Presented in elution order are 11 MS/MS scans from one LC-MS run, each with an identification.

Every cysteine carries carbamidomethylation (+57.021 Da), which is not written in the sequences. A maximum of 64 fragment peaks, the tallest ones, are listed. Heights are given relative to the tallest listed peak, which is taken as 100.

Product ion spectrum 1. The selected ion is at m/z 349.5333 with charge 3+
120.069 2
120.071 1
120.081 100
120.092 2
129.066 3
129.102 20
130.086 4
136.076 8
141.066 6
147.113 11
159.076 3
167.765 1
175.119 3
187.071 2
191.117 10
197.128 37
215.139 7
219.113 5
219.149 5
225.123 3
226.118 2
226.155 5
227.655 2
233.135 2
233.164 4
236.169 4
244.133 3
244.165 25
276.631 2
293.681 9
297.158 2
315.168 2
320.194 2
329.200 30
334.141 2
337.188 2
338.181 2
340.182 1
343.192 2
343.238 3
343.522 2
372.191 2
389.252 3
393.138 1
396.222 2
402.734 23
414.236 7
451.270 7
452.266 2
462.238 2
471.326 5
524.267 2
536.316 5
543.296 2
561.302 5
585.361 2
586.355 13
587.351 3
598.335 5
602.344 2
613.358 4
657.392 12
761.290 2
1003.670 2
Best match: ELFADKVPK, 0.99
Fragment ions:
120.069 2 = ?
120.071 1 = ?
120.081 100 = imm(F)
120.092 2 = ?
129.066 3 = ?
129.102 20 = y1-H2O
130.086 4 = y1-NH3
136.076 8 = ?
141.066 6 = ?
147.113 11 = y1
159.076 3 = internal AD-CO
167.765 1 = ?
175.119 3 = ?
187.071 2 = internal AD
191.117 10 = internal FA-CO
197.128 37 = internal VP
215.139 7 = a2
219.113 5 = internal FA
219.149 5 = ?
225.123 3 = b2-H2O
226.118 2 = ?
226.155 5 = y2-H2O
227.655 2 = y4-NH3^2
233.135 2 = ?
233.164 4 = ?
236.169 4 = y4^2
244.133 3 = ?
244.165 25 = y2
276.631 2 = ?
293.681 9 = y5^2
297.158 2 = ?
315.168 2 = internal ADK
320.194 2 = y6-H2O^2
329.200 30 = y6^2
334.141 2 = internal FAD
337.188 2 = ?
338.181 2 = ?
340.182 1 = ?
343.192 2 = ?
343.238 3 = y3
343.522 2 = ?
372.191 2 = b3-H2O
389.252 3 = ?
393.138 1 = ?
396.222 2 = ?
402.734 23 = y7^2
414.236 7 = internal ADKV
451.270 7 = ?
452.266 2 = ?
462.238 2 = internal FADK
471.326 5 = y4
524.267 2 = ?
536.316 5 = ?
543.296 2 = ?
561.302 5 = ?
585.361 2 = ?
586.355 13 = y5
587.351 3 = ?
598.335 5 = ?
602.344 2 = ?
613.358 4 = ?
657.392 12 = y6
761.290 2 = ?
1003.670 2 = ?

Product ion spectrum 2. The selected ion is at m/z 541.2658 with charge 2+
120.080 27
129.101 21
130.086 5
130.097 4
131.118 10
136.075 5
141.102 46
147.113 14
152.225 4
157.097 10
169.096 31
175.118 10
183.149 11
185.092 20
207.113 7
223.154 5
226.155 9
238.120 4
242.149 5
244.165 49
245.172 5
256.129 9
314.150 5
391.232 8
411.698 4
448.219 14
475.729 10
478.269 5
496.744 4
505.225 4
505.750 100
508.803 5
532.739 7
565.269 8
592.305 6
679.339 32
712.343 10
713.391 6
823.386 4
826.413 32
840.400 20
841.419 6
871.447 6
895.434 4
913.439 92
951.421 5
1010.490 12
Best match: APSFSNSFPK, 0.99
Fragment ions:
120.080 27 = imm(F)
129.101 21 = y1-H2O
130.086 5 = y1-NH3
130.097 4 = ?
131.118 10 = ?
136.075 5 = ?
141.102 46 = a2
147.113 14 = y1
152.225 4 = ?
157.097 10 = internal PS-CO
169.096 31 = b2
175.118 10 = ?
183.149 11 = ?
185.092 20 = internal PS
207.113 7 = ?
223.154 5 = ?
226.155 9 = y2-H2O
238.120 4 = b3-H2O
242.149 5 = ?
244.165 49 = y2
245.172 5 = ?
256.129 9 = b3
314.150 5 = ?
391.232 8 = y3
411.698 4 = ?
448.219 14 = y8-H2O^2
475.729 10 = ?
478.269 5 = y4
496.744 4 = y9-H2O^2
505.225 4 = ?
505.750 100 = y9^2
508.803 5 = ?
532.739 7 = ?
565.269 8 = ?
592.305 6 = y5
679.339 32 = y6
712.343 10 = ?
713.391 6 = ?
823.386 4 = ?
826.413 32 = y7
840.400 20 = ?
841.419 6 = ?
871.447 6 = ?
895.434 4 = y8-H2O
913.439 92 = y8
951.421 5 = ?
1010.490 12 = y9

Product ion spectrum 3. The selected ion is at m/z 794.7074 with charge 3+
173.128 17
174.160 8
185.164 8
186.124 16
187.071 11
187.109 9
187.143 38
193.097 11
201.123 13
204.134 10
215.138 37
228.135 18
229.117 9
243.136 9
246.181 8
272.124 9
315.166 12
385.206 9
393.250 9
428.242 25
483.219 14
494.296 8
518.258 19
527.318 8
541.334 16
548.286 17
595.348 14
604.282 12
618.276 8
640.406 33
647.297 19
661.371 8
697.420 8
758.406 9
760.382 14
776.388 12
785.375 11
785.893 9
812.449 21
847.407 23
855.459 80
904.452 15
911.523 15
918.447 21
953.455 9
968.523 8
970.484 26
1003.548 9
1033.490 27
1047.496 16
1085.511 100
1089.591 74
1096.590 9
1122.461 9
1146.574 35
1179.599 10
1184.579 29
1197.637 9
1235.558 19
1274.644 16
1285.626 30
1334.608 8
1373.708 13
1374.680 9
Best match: GYDYGPHFQGIVEASLEGEQGK as its M+1 isotope, 0.90
Fragment ions:
173.128 17 = ?
174.160 8 = ?
185.164 8 = ?
186.124 16 = y2-H2O
187.071 11 = ?
187.109 9 = y2-NH3
187.143 38 = ?
193.097 11 = a2
201.123 13 = ?
204.134 10 = y2
215.138 37 = ?
228.135 18 = ?
229.117 9 = ?
243.136 9 = ?
246.181 8 = ?
272.124 9 = ?
315.166 12 = y3-NH3
385.206 9 = ?
393.250 9 = ?
428.242 25 = ?
483.219 14 = ?
494.296 8 = ?
518.258 19 = y5
527.318 8 = ?
541.334 16 = ?
548.286 17 = ?
595.348 14 = ?
604.282 12 = ?
618.276 8 = b11^2
640.406 33 = ?
647.297 19 = y6
661.371 8 = ?
697.420 8 = ?
758.406 9 = ?
760.382 14 = y7
776.388 12 = ?
785.375 11 = ?
785.893 9 = ?
812.449 21 = ?
847.407 23 = y8
855.459 80 = ?
904.452 15 = y17-H2O^2
911.523 15 = ?
918.447 21 = y9
953.455 9 = ?
968.523 8 = ?
970.484 26 = ?
1003.548 9 = ?
1033.490 27 = ?
1047.496 16 = y10
1085.511 100 = ?
1089.591 74 = ?
1096.590 9 = ?
1122.461 9 = b10
1146.574 35 = y11
1179.599 10 = ?
1184.579 29 = ?
1197.637 9 = ?
1235.558 19 = b11
1274.644 16 = ?
1285.626 30 = ?
1334.608 8 = b12
1373.708 13 = ?
1374.680 9 = ?

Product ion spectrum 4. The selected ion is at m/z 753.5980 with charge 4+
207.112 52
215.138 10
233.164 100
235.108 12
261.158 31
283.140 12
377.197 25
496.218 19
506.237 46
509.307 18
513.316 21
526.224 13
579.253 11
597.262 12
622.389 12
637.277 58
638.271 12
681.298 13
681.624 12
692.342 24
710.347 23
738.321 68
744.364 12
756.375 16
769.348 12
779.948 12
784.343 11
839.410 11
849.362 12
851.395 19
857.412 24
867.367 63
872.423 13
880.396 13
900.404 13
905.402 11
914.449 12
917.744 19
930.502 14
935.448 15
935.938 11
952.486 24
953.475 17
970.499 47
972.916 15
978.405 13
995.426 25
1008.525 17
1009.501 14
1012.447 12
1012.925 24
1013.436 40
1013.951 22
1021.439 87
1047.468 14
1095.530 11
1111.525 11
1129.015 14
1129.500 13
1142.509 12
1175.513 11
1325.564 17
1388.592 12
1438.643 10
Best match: FLSN[Deamidated]GHVTIPGQQDKDMFQETMEAMR, 0.90
Fragment ions:
207.112 52 = ?
215.138 10 = internal TI
233.164 100 = a2
235.108 12 = ?
261.158 31 = b2
283.140 12 = internal PGQ
377.197 25 = y3
496.218 19 = ?
506.237 46 = y4
509.307 18 = ?
513.316 21 = ?
526.224 13 = internal PGQQD
579.253 11 = ?
597.262 12 = ?
622.389 12 = ?
637.277 58 = y5
638.271 12 = ?
681.298 13 = y17^3
681.624 12 = ?
692.342 24 = ?
710.347 23 = ?
738.321 68 = y6
744.364 12 = ?
756.375 16 = b7
769.348 12 = ?
779.948 12 = ?
784.343 11 = ?
839.410 11 = b8-H2O
849.362 12 = y7-H2O
851.395 19 = ?
857.412 24 = b8
867.367 63 = y7
872.423 13 = ?
880.396 13 = ?
900.404 13 = ?
905.402 11 = ?
914.449 12 = ?
917.744 19 = y24^3
930.502 14 = ?
935.448 15 = b17^2
935.938 11 = ?
952.486 24 = b9-H2O
953.475 17 = b9-NH3
970.499 47 = b9
972.916 15 = y16^2
978.405 13 = y8-NH3
995.426 25 = y8
1008.525 17 = ?
1009.501 14 = ?
1012.447 12 = y17-H2O^2
1012.925 24 = y17-NH3^2
1013.436 40 = ?
1013.951 22 = ?
1021.439 87 = y17^2
1047.468 14 = ?
1095.530 11 = ?
1111.525 11 = ?
1129.015 14 = b20-NH3^2
1129.500 13 = ?
1142.509 12 = y9
1175.513 11 = ?
1325.564 17 = ?
1388.592 12 = ?
1438.643 10 = ?

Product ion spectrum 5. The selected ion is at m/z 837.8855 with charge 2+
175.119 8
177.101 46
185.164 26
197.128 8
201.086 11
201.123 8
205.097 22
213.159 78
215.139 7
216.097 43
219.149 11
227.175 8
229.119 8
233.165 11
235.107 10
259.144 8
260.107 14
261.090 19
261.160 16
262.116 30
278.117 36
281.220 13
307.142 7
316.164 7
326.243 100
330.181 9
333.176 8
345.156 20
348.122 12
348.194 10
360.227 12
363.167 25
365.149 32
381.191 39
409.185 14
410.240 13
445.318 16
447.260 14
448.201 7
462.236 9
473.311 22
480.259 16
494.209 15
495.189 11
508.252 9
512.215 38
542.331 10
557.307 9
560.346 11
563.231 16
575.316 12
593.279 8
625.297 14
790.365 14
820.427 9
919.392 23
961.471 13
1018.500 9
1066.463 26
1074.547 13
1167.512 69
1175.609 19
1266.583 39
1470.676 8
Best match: GFGFVTFENIDDAKD, 0.99
Fragment ions:
175.119 8 = ?
177.101 46 = a2
185.164 26 = ?
197.128 8 = ?
201.086 11 = ?
201.123 8 = ?
205.097 22 = b2
213.159 78 = ?
215.139 7 = ?
216.097 43 = ?
219.149 11 = ?
227.175 8 = ?
229.119 8 = ?
233.165 11 = ?
235.107 10 = ?
259.144 8 = ?
260.107 14 = ?
261.090 19 = ?
261.160 16 = ?
262.116 30 = b3
278.117 36 = ?
281.220 13 = ?
307.142 7 = ?
316.164 7 = ?
326.243 100 = ?
330.181 9 = internal FVT-H2O
333.176 8 = y3
345.156 20 = ?
348.122 12 = ?
348.194 10 = internal FVT
360.227 12 = ?
363.167 25 = ?
365.149 32 = ?
381.191 39 = a4
409.185 14 = b4
410.240 13 = ?
445.318 16 = ?
447.260 14 = ?
448.201 7 = y4
462.236 9 = ?
473.311 22 = ?
480.259 16 = a5
494.209 15 = ?
495.189 11 = ?
508.252 9 = b5
512.215 38 = ?
542.331 10 = ?
557.307 9 = ?
560.346 11 = ?
563.231 16 = y5
575.316 12 = ?
593.279 8 = ?
625.297 14 = ?
790.365 14 = y7
820.427 9 = ?
919.392 23 = y8
961.471 13 = ?
1018.500 9 = ?
1066.463 26 = y9
1074.547 13 = ?
1167.512 69 = y10
1175.609 19 = ?
1266.583 39 = y11
1470.676 8 = y13

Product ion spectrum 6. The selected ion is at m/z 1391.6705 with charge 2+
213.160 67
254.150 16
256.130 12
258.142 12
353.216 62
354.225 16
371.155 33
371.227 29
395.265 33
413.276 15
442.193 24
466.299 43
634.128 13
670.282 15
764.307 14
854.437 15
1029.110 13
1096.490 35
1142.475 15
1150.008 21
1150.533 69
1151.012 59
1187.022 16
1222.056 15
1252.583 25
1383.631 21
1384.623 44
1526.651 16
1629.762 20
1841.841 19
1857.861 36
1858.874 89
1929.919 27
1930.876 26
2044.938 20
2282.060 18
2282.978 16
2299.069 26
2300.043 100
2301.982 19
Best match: VIISAPSADAPMFVMGVNQDKYDNSL, 0.90
Fragment ions:
213.160 67 = b2
254.150 16 = ?
256.130 12 = internal SAP
258.142 12 = ?
353.216 62 = ?
354.225 16 = ?
371.155 33 = internal PSAD
371.227 29 = ?
395.265 33 = b4-H2O
413.276 15 = b4
442.193 24 = internal PSADA
466.299 43 = b5-H2O
634.128 13 = ?
670.282 15 = ?
764.307 14 = ?
854.437 15 = ?
1029.110 13 = ?
1096.490 35 = y9
1142.475 15 = ?
1150.008 21 = y21^2
1150.533 69 = ?
1151.012 59 = ?
1187.022 16 = ?
1222.056 15 = ?
1252.583 25 = y11
1383.631 21 = y12
1384.623 44 = ?
1526.651 16 = ?
1629.762 20 = y14
1841.841 19 = ?
1857.861 36 = y16
1858.874 89 = ?
1929.919 27 = ?
1930.876 26 = ?
2044.938 20 = ?
2282.060 18 = ?
2282.978 16 = ?
2299.069 26 = y21
2300.043 100 = ?
2301.982 19 = ?

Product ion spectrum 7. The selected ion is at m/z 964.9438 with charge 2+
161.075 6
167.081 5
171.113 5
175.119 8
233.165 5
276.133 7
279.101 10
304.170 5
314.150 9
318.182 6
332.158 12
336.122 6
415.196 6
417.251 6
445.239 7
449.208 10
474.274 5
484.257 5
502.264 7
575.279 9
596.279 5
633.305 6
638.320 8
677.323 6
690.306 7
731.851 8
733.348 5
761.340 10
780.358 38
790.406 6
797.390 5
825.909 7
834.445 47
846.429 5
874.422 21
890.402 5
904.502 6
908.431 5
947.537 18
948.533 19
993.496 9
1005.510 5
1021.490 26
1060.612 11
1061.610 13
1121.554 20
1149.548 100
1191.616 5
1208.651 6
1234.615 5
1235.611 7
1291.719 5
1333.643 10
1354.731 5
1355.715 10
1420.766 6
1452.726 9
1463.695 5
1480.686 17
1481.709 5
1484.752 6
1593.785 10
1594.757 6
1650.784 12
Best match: FRCPEALFQPSFLGME, 0.90
Fragment ions:
161.075 6 = ?
167.081 5 = ?
171.113 5 = internal LG
175.119 8 = ?
233.165 5 = ?
276.133 7 = internal FQ
279.101 10 = y2
304.170 5 = ?
314.150 9 = internal PSF-H2O
318.182 6 = internal FLG
332.158 12 = internal PSF
336.122 6 = y3
415.196 6 = ?
417.251 6 = ?
445.239 7 = ?
449.208 10 = y4
474.274 5 = ?
484.257 5 = ?
502.264 7 = internal PSFLG
575.279 9 = b9^2
596.279 5 = y5
633.305 6 = internal PSFLGM
638.320 8 = ?
677.323 6 = ?
690.306 7 = b5
731.851 8 = b12-H2O^2
733.348 5 = a6
761.340 10 = b6
780.358 38 = y7
790.406 6 = ?
797.390 5 = b13^2
825.909 7 = b14^2
834.445 47 = ?
846.429 5 = a7
874.422 21 = b7
890.402 5 = y8-H2O
904.502 6 = ?
908.431 5 = ?
947.537 18 = ?
948.533 19 = ?
993.496 9 = a8
1005.510 5 = ?
1021.490 26 = b8
1060.612 11 = ?
1061.610 13 = ?
1121.554 20 = a9
1149.548 100 = b9
1191.616 5 = ?
1208.651 6 = ?
1234.615 5 = ?
1235.611 7 = ?
1291.719 5 = ?
1333.643 10 = b11
1354.731 5 = ?
1355.715 10 = ?
1420.766 6 = ?
1452.726 9 = ?
1463.695 5 = ?
1480.686 17 = b12
1481.709 5 = ?
1484.752 6 = ?
1593.785 10 = b13
1594.757 6 = ?
1650.784 12 = ?

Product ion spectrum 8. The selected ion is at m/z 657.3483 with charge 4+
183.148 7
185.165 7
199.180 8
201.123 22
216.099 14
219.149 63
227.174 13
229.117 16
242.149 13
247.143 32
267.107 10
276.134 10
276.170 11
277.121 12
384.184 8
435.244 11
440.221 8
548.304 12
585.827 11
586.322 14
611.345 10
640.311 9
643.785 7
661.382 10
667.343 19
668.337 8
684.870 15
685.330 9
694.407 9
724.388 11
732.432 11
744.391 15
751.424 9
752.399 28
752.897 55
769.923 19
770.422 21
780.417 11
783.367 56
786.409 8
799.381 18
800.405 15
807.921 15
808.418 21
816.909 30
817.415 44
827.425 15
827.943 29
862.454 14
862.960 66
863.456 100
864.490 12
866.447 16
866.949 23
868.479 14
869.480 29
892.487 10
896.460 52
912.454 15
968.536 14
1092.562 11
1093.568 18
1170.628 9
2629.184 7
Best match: IIHDNFGIVEGLM[Oxidation]TTVHAITATQK as its M+1 isotope, 0.85 / other, 0.15
Fragment ions:
183.148 7 = ?
185.165 7 = ?
199.180 8 = a2
201.123 22 = ?
216.099 14 = ?
219.149 63 = ?
227.174 13 = b2
229.117 16 = ?
242.149 13 = ?
247.143 32 = ?
267.107 10 = ?
276.134 10 = ?
276.170 11 = ?
277.121 12 = ?
384.184 8 = ?
435.244 11 = y8^2
440.221 8 = ?
548.304 12 = y5
585.827 11 = y11^2
586.322 14 = ?
611.345 10 = ?
640.311 9 = ?
643.785 7 = ?
661.382 10 = y6
667.343 19 = ?
668.337 8 = ?
684.870 15 = ?
685.330 9 = ?
694.407 9 = ?
724.388 11 = ?
732.432 11 = y7
744.391 15 = y14^2
751.424 9 = ?
752.399 28 = ?
752.897 55 = ?
769.923 19 = ?
770.422 21 = ?
780.417 11 = ?
783.367 56 = ?
786.409 8 = ?
799.381 18 = ?
800.405 15 = y22^3
807.921 15 = ?
808.418 21 = ?
816.909 30 = ?
817.415 44 = ?
827.425 15 = ?
827.943 29 = ?
862.454 14 = ?
862.960 66 = ?
863.456 100 = ?
864.490 12 = ?
866.447 16 = ?
866.949 23 = ?
868.479 14 = ?
869.480 29 = y8
892.487 10 = ?
896.460 52 = ?
912.454 15 = ?
968.536 14 = y9
1092.562 11 = ?
1093.568 18 = ?
1170.628 9 = y11
2629.184 7 = ?

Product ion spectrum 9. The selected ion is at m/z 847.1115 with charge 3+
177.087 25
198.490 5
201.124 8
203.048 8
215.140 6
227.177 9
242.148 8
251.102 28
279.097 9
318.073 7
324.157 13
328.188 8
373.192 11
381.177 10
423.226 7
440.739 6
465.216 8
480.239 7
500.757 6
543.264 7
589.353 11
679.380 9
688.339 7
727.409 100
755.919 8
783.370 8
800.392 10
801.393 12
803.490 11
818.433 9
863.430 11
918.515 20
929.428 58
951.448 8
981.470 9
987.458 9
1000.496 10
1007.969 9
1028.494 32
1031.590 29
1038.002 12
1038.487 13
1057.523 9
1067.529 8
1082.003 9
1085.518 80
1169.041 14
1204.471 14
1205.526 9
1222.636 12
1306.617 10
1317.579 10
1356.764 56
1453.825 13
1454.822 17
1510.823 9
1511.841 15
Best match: ATGRDEGLEVGPPEVLDTLSELLK as its M+1 isotope, 0.90
Fragment ions:
177.087 25 = ?
198.490 5 = ?
201.124 8 = internal LS
203.048 8 = ?
215.140 6 = internal TL
227.177 9 = internal LL
242.148 8 = ?
251.102 28 = ?
279.097 9 = ?
318.073 7 = ?
324.157 13 = internal PPE
328.188 8 = internal VLD
373.192 11 = ?
381.177 10 = internal GPPE
423.226 7 = ?
440.739 6 = ?
465.216 8 = b9^2
480.239 7 = ?
500.757 6 = ?
543.264 7 = b11^2
589.353 11 = y5
679.380 9 = ?
688.339 7 = ?
727.409 100 = y13^2
755.919 8 = y14^2
783.370 8 = b8-NH3
800.392 10 = b8
801.393 12 = b8+i
803.490 11 = y7
818.433 9 = ?
863.430 11 = ?
918.515 20 = y8
929.428 58 = b9
951.448 8 = ?
981.470 9 = ?
987.458 9 = ?
1000.496 10 = a10
1007.969 9 = ?
1028.494 32 = b10
1031.590 29 = y9
1038.002 12 = ?
1038.487 13 = ?
1057.523 9 = a11
1067.529 8 = b11-H2O
1082.003 9 = ?
1085.518 80 = b11
1169.041 14 = ?
1204.471 14 = ?
1205.526 9 = ?
1222.636 12 = ?
1306.617 10 = ?
1317.579 10 = ?
1356.764 56 = y12
1453.825 13 = y13
1454.822 17 = y13+i
1510.823 9 = y14
1511.841 15 = ?

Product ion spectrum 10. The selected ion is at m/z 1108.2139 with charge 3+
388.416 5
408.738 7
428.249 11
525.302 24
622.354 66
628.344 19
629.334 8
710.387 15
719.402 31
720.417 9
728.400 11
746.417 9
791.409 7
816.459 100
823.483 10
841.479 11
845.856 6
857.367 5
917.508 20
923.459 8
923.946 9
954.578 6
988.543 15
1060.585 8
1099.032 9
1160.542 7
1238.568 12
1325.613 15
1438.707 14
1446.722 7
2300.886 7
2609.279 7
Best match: IMTTLSVLLGVDLGSMDEEEEAATPPPPPPSK as its M+1 isotope, 0.90
Fragment ions:
388.416 5 = ?
408.738 7 = ?
428.249 11 = y4
525.302 24 = y5
622.354 66 = y6
628.344 19 = ?
629.334 8 = b6-H2O
710.387 15 = ?
719.402 31 = y7
720.417 9 = ?
728.400 11 = b7-H2O
746.417 9 = b7
791.409 7 = ?
816.459 100 = y8
823.483 10 = ?
841.479 11 = b8-H2O
845.856 6 = ?
857.367 5 = ?
917.508 20 = y9
923.459 8 = ?
923.946 9 = ?
954.578 6 = ?
988.543 15 = y10
1060.585 8 = ?
1099.032 9 = ?
1160.542 7 = ?
1238.568 12 = ?
1325.613 15 = ?
1438.707 14 = ?
1446.722 7 = ?
2300.886 7 = ?
2609.279 7 = ?

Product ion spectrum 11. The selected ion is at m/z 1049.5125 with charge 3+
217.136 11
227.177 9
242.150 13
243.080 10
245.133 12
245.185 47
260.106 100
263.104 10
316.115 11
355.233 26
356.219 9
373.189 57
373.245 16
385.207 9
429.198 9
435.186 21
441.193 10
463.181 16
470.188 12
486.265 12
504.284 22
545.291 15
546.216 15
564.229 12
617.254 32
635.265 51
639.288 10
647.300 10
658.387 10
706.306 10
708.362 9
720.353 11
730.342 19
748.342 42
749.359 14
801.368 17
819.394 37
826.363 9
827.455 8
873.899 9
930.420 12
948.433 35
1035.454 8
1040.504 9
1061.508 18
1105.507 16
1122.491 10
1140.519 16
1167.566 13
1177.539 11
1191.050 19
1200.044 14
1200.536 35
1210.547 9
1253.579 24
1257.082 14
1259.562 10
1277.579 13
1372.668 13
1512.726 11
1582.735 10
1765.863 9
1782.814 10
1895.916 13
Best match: TAFDEAIAELDTLSEESYKDSTLIMQLL, 0.90
Fragment ions:
217.136 11 = internal IM-CO
227.177 9 = ?
242.150 13 = internal QL
243.080 10 = ?
245.133 12 = internal IM
245.185 47 = y2
260.106 100 = internal MQ
263.104 10 = internal FD
316.115 11 = internal DEA
355.233 26 = y3-H2O
356.219 9 = y3-NH3
373.189 57 = internal IMQ
373.245 16 = y3
385.207 9 = internal EAIA
429.198 9 = internal DEAI
435.186 21 = b4
441.193 10 = ?
463.181 16 = internal AFDE
470.188 12 = ?
486.265 12 = ?
504.284 22 = y4
545.291 15 = ?
546.216 15 = b5-H2O
564.229 12 = b5
617.254 32 = b6-H2O
635.265 51 = b6
639.288 10 = ?
647.300 10 = ?
658.387 10 = ?
706.306 10 = ?
708.362 9 = ?
720.353 11 = a7
730.342 19 = b7-H2O
748.342 42 = b7
749.359 14 = ?
801.368 17 = b8-H2O
819.394 37 = b8
826.363 9 = ?
827.455 8 = ?
873.899 9 = ?
930.420 12 = b9-H2O
948.433 35 = b9
1035.454 8 = ?
1040.504 9 = ?
1061.508 18 = b10
1105.507 16 = ?
1122.491 10 = ?
1140.519 16 = ?
1167.566 13 = ?
1177.539 11 = ?
1191.050 19 = ?
1200.044 14 = b22-H2O^2
1200.536 35 = b22-NH3^2
1210.547 9 = ?
1253.579 24 = ?
1257.082 14 = b23-NH3^2
1259.562 10 = b12-H2O
1277.579 13 = b12
1372.668 13 = b13-H2O
1512.726 11 = ?
1582.735 10 = ?
1765.863 9 = ?
1782.814 10 = ?
1895.916 13 = ?

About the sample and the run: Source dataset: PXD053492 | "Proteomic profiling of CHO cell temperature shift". The sample derives from Cricetulus griseus. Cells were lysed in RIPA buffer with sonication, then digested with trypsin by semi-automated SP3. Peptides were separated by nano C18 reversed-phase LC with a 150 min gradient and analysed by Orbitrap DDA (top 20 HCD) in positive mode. Sample conditions: strain: CHO-K1 (monoclonal antibody producing); material: cells; medium: SFM-II; treatment: temperature shift to 31 °C. The proteins underwent trypsin digestion. MS instrument: Orbitrap Eclipse | fragmentation: HCD.